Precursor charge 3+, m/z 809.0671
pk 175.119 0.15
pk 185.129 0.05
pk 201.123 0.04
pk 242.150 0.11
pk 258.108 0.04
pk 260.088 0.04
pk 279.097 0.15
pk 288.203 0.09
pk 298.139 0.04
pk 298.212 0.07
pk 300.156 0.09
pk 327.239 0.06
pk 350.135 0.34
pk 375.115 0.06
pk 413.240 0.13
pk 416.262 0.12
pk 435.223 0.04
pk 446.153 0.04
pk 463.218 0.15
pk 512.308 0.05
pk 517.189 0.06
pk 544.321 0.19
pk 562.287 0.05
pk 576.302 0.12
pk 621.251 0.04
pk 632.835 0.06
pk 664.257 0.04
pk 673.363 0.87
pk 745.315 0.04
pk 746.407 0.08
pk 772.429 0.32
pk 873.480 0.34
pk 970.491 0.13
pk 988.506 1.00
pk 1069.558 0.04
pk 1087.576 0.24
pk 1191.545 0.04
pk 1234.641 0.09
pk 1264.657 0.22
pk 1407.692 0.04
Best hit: YDALLVAADSGDFVDTVEQQIR, 99%
Molecular formula: C106H165N27O38
Mass error: -0.6 ppm
Bonds covered: 15 of 21
From protein: ABC efflux transporter, FtsX-domain permease protein (NVIE_028560, A0A060HPR4)
Residues: 235-256
Precursor neutral mass: 2424.179 Da
Fragment ions: y1+ at 175.12, y2+ at 288.20, y3+ at 416.26, y4+ at 544.32, y5+ at 673.36, y6+ at 772.43, y7+ at 873.48, y8+ at 988.51, y9+ at 1087.58, y10+ at 1234.64, b2+ at 279.10, b3+ at 350.14, b4+ at 463.22, b5+ at 576.30, b7+ at 746.41, b12+ at 1191.55, y8-H2O+ at 970.49, y9-H2O+ at 1069.56, a4+ at 435.22, int(AL) at 185.13, int(TV) at 201.12, int(QI) at 242.15, int(EQ) at 258.11, int(DSG) at 260.09, int(ALL) at 298.21, int(DAL) at 300.16, int(DSGD) at 375.12, int(DALL) at 413.24

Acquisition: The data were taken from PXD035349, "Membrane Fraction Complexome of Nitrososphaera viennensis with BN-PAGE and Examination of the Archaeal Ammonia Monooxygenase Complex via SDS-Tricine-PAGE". The sample was sourced from Nitrososphaera viennensis EN76. Experimental condition: strain: EN76; material: membrane fraction; medium: freshwater medium with ammonium chloride and pyruvate; setting: continuous bioreactor culture; extract: n-dodecyl-beta-D-maltoside solubilised membrane proteins, gel bands. Proteolysis was carried out with trypsin. Data acquired on Q Exactive HF. Charge deconvolution was applied to those fragments whose charge was readable.